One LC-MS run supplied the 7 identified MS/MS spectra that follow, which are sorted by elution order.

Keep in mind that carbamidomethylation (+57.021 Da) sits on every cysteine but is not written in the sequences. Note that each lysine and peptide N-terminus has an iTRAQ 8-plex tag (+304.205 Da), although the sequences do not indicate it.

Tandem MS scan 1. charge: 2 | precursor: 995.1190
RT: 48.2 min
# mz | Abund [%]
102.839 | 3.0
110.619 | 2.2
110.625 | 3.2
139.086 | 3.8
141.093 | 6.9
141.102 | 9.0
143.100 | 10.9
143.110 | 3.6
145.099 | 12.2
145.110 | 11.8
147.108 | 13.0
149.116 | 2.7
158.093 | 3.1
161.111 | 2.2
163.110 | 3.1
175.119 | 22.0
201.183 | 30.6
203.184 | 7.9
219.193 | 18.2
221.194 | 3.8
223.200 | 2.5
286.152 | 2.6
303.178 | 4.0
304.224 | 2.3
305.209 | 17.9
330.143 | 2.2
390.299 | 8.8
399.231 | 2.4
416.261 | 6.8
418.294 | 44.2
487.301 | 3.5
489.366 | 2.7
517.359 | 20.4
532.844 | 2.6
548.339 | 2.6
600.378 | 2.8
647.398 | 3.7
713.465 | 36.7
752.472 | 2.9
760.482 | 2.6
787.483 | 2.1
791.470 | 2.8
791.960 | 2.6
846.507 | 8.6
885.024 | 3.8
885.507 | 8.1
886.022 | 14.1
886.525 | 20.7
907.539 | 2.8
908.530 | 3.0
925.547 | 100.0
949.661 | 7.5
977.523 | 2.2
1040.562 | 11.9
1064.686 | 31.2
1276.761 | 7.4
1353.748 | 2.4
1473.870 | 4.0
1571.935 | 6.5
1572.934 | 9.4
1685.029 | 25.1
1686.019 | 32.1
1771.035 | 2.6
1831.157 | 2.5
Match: LVKDPDLLALGAR
P(correct): 99%
Lower-ranked matches: none in contention
Order taken from the database: P5-D6, G11-A12
Assigned peaks: 158.093 [y1-NH3]; 175.119 [y1]; 286.152 [y3-NH3]; 303.178 [y3]; 305.209 [whole tag]; 390.299 [a1]; 399.231 [y4-NH3]; 416.261 [y4]; 418.294 [b1]; 487.301 [y5]; 489.366 [a2]; 517.359 [b2]; 600.378 [y6]; 647.398 [internal VKD]; 713.465 [y7]; 787.483 [b9^2]; 907.539 [y9-H2O]; 908.530 [y9-NH3]; 925.547 [y9]; 949.661 [b3]; 1040.562 [y10]; 1064.686 [b4]; 1276.761 [b6]; 1571.935 [y12]; 1572.934 [y12 isotope]

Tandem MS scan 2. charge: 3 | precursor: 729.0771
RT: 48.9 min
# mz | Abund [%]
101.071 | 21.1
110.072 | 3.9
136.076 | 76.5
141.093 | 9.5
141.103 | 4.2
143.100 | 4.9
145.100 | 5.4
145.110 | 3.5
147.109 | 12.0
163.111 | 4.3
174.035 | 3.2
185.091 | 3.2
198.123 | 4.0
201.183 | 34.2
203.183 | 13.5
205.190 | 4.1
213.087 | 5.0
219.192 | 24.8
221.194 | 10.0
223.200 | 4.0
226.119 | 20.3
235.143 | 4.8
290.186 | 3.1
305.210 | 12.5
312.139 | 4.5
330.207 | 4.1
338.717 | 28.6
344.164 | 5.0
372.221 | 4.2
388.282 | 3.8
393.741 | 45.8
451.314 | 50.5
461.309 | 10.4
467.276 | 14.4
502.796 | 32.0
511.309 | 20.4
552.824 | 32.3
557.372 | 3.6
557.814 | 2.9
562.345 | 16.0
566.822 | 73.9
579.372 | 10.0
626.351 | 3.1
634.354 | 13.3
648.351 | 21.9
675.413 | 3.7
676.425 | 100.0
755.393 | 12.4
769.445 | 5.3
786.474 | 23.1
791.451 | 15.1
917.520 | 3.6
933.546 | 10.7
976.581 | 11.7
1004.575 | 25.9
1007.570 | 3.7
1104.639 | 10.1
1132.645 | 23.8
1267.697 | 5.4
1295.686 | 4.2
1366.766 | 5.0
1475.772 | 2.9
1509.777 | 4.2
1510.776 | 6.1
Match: RLPDFAQYVDPQK
P(correct): 99%
Lower-ranked matches: none in contention
Order taken from the database: L2-D4
Assigned peaks: 101.071 [Q immonium]; 136.076 [Y immonium]; 185.091 [internal PD-CO]; 198.123 [internal PQ-CO]; 213.087 [internal PD]; 226.119 [internal PQ]; 290.186 [y2^2]; 305.210 [whole tag]; 330.207 [y3-NH3^2]; 338.717 [y3^2]; 393.741 [b4^2]; 451.314 [y1]; 461.309 [b1]; 467.276 [b5^2]; 502.796 [b6^2]; 557.372 [b2-NH3]; 557.814 [b7-H2O^2]; 562.345 [y2-NH3]; 566.822 [b7^2]; 579.372 [y2]; 648.351 [b8^2]; 676.425 [y3]; 755.393 [b10^2]; 769.445 [b4-NH3]; 786.474 [b4]; 791.451 [y4]; 933.546 [b5]; 976.581 [a6]; 1004.575 [b6]; 1104.639 [a7]; 1132.645 [b7]; 1267.697 [a8]; 1295.686 [b8]; 1509.777 [b10]; 1510.776 [b10 isotope]

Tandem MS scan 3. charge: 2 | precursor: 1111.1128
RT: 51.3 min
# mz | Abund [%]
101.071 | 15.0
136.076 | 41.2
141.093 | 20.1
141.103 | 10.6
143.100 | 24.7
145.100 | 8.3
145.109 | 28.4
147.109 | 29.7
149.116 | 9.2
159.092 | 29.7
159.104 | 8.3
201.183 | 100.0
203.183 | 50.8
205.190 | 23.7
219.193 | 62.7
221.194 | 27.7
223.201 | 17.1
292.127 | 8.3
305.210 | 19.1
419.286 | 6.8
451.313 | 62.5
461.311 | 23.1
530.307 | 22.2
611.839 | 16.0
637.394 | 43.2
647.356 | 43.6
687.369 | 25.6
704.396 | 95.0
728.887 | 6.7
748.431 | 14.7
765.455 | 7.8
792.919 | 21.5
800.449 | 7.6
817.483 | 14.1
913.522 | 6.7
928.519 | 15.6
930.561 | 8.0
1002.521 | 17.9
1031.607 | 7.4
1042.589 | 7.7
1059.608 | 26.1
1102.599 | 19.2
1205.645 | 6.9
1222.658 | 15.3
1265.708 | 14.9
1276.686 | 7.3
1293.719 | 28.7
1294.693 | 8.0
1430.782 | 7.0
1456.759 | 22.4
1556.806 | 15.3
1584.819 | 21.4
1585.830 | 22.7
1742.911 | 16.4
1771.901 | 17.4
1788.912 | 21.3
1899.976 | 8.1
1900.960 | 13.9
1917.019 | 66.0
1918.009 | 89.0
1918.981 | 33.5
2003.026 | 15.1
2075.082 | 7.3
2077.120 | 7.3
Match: RQDIIEYAYQWK
P(correct): 99%
Lower-ranked matches: none in contention
Order taken from the database: Q2-D3
Assigned peaks: 101.071 [Q immonium]; 136.076 [Y immonium]; 159.092 [W immonium]; 292.127 [internal YQ]; 305.210 [whole tag]; 451.313 [y1]; 461.311 [b1]; 530.307 [b6^2]; 611.839 [b7^2]; 637.394 [y2]; 647.356 [b8^2]; 687.369 [b3-NH3]; 704.396 [b3]; 728.887 [b9^2]; 748.431 [y3-NH3]; 765.455 [y3]; 792.919 [b10^2]; 800.449 [b4-NH3]; 817.483 [b4]; 928.519 [y4]; 930.561 [b5]; 1031.607 [a6]; 1042.589 [b6-NH3]; 1059.608 [b6]; 1102.599 [precursor-NH3^2]; 1205.645 [b7-NH3]; 1222.658 [b7]; 1265.708 [a8]; 1276.686 [b8-NH3]; 1293.719 [b8]; 1456.759 [b9]; 1584.819 [b10]; 1585.830 [b10 isotope]; 1742.911 [y11-H2O]

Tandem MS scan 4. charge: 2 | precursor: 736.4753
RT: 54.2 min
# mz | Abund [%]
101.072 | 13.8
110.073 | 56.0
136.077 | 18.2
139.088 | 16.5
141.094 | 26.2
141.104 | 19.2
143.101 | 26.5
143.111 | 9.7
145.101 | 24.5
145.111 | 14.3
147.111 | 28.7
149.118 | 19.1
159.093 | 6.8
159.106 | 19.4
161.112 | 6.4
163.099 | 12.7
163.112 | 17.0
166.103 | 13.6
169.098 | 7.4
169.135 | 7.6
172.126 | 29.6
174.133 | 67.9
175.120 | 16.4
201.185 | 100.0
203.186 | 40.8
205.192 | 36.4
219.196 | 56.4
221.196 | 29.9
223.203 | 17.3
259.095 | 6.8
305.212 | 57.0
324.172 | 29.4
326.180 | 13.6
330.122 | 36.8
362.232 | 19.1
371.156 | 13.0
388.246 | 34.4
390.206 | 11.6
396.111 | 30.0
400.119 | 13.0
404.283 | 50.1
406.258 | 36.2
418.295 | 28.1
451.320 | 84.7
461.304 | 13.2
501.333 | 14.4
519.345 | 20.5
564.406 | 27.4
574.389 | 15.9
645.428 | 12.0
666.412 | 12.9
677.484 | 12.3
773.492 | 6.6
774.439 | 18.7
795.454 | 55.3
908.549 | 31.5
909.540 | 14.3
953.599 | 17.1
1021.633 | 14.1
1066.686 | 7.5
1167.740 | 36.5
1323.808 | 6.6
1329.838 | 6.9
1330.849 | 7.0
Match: TIFEIIK
P(correct): 90%
Lower-ranked matches: none in contention
Order taken from the database: none
Assigned peaks: 305.212 [whole tag]; 390.206 [internal IFE]; 406.258 [b1]; 451.320 [y1]; 501.333 [b2-H2O]; 519.345 [b2]; 564.406 [y2]; 666.412 [b3]; 677.484 [y3]; 795.454 [b4]; 908.549 [b5]; 953.599 [y5]; 1021.633 [b6]; 1066.686 [y6]

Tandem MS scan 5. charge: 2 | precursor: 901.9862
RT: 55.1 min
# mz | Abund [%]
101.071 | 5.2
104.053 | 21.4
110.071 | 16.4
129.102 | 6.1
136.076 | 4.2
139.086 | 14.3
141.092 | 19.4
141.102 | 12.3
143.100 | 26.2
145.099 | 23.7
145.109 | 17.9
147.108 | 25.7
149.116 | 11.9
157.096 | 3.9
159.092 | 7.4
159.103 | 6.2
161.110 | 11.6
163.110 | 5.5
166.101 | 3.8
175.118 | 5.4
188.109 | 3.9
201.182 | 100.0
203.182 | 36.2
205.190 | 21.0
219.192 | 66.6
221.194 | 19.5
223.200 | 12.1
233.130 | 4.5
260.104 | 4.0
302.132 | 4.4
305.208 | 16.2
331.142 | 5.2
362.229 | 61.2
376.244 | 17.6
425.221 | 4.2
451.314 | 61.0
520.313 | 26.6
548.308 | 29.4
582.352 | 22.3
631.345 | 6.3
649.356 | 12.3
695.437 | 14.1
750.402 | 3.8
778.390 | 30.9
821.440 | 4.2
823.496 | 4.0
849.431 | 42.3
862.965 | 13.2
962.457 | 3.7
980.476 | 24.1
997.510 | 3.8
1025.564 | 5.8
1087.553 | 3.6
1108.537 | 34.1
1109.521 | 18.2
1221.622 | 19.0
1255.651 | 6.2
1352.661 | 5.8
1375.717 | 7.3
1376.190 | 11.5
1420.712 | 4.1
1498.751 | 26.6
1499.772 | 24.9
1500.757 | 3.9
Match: GWTEAMQLMK
P(correct): 99%
Lower-ranked matches: none in contention
Order taken from the database: none
Assigned peaks: 101.071 [Q immonium]; 104.053 [M immonium]; 159.092 [W immonium]; 302.132 [internal TEA]; 305.208 [whole tag]; 331.142 [internal AMQ]; 362.229 [b1]; 451.314 [y1]; 520.313 [a2]; 548.308 [b2]; 582.352 [y2]; 631.345 [b3-H2O]; 649.356 [b3]; 695.437 [y3]; 750.402 [a4]; 778.390 [b4]; 821.440 [a5]; 823.496 [y4]; 849.431 [b5]; 962.457 [b6-H2O]; 980.476 [b6]; 1025.564 [y6]; 1108.537 [b7]; 1221.622 [b8]; 1255.651 [y8]; 1352.661 [b9]

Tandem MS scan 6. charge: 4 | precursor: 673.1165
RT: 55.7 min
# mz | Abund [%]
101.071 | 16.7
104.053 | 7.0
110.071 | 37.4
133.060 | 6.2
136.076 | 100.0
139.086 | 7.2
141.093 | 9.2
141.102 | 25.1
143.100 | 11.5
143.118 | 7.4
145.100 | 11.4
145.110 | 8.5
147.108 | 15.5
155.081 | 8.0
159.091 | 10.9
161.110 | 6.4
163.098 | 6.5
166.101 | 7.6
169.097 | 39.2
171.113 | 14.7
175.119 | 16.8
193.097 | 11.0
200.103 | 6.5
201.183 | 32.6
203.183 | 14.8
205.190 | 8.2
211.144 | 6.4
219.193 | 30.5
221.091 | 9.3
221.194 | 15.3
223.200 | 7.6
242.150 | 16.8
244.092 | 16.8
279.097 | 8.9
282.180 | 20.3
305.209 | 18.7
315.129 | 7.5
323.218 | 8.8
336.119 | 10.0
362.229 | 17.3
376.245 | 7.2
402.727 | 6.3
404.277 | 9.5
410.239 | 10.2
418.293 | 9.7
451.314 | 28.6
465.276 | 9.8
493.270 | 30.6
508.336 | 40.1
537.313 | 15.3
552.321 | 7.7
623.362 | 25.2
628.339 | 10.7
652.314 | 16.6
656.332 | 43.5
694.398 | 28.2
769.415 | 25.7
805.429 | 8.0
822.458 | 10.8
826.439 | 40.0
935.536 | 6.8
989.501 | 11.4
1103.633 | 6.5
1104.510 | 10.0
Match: GMYLGYDQAVALPALQADGK
P(correct): 99%
Lower-ranked matches: none in contention
Order taken from the database: D7-L12, P13-A14
Assigned peaks: 101.071 [Q immonium]; 104.053 [M immonium]; 136.076 [Y immonium]; 141.102 [internal PA-CO]; 143.118 [internal LG-CO]; 169.097 [internal PA]; 171.113 [internal LG]; 193.097 [internal GY-CO]; 200.103 [internal QA]; 211.144 [internal LP]; 221.091 [internal GY]; 242.150 [internal LQ]; 244.092 [internal DQ]; 279.097 [internal YD]; 282.180 [internal ALP]; 305.209 [whole tag]; 315.129 [internal DQA]; 336.119 [internal GYD]; 362.229 [b1]; 402.727 [y5-H2O^2]; 410.239 [internal PALQ]; 451.314 [y1]; 465.276 [a2]; 493.270 [b2]; 508.336 [y2]; 552.321 [y8^2]; 623.362 [y3]; 628.339 [a3]; 656.332 [b3]; 694.398 [y4]; 769.415 [b4]; 805.429 [y5-NH3]; 822.458 [y5]; 826.439 [b5]; 935.536 [y6]; 989.501 [b6]; 1103.633 [y8]

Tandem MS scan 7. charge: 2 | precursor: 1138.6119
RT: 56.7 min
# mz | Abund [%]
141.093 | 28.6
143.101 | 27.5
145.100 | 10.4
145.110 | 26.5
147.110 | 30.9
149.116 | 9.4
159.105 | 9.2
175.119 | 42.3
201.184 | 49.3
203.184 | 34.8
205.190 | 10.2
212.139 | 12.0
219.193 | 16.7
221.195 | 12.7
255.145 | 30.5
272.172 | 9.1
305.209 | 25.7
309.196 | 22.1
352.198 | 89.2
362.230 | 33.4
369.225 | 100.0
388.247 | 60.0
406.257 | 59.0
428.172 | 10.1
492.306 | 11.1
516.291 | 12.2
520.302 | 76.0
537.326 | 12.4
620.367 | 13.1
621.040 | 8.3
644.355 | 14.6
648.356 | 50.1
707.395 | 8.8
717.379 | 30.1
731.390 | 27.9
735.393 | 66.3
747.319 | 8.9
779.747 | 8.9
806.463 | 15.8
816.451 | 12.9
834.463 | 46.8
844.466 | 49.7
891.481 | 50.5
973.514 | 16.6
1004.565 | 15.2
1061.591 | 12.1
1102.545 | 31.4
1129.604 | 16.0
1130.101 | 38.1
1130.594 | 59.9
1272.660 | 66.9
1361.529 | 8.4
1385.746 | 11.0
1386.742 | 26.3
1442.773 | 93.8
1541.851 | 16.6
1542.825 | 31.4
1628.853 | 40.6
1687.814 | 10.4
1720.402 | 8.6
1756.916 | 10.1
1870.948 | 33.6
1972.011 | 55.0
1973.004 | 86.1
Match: TNQSVGLGIEELSGAFPPR
P(correct): 99%
Lower-ranked matches: none in contention
Order taken from the database: G14-A15
Assigned peaks: 175.119 [y1]; 255.145 [y2-NH3]; 272.172 [y2]; 352.198 [y3-NH3]; 369.225 [y3]; 406.257 [b1]; 492.306 [a2]; 516.291 [y4]; 520.302 [b2]; 620.367 [a3]; 644.355 [y6]; 648.356 [b3]; 707.395 [a4]; 717.379 [b4-H2O]; 731.390 [y7]; 735.393 [b4]; 806.463 [a5]; 816.451 [b5-H2O]; 834.463 [b5]; 844.466 [y8]; 891.481 [b6]; 973.514 [y9]; 1004.565 [b7]; 1061.591 [b8]; 1102.545 [y10]; 1129.604 [precursor-H2O^2]; 1130.101 [precursor-NH3^2]; 1130.594 [precursor-NH3^2 isotope]; 1272.660 [y12]; 1385.746 [y13]; 1442.773 [y14]; 1541.851 [y15]; 1628.853 [y16]; 1756.916 [y17]; 1870.948 [y18]

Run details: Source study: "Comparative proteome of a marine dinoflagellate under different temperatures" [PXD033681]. Sample species: Prorocentrum donghaiense. The study asks how temperature changes the proteome of the marine dinoflagellate Prorocentrum donghaiense. Cultures were acclimated semi-continuously at 19, 22, 25 and 28 °C, and two biological replicates per temperature were combined in one iTRAQ 8-plex set that was fractionated before LC-MS/MS. Recorded for this sample: material: cells; medium: K medium in filtered seawater (30 psu); itraq mix: 19, 22, 25 and 28 °C, two biological replicates each. For digestion, trypsin was used. Measured on Q Exactive (HCD).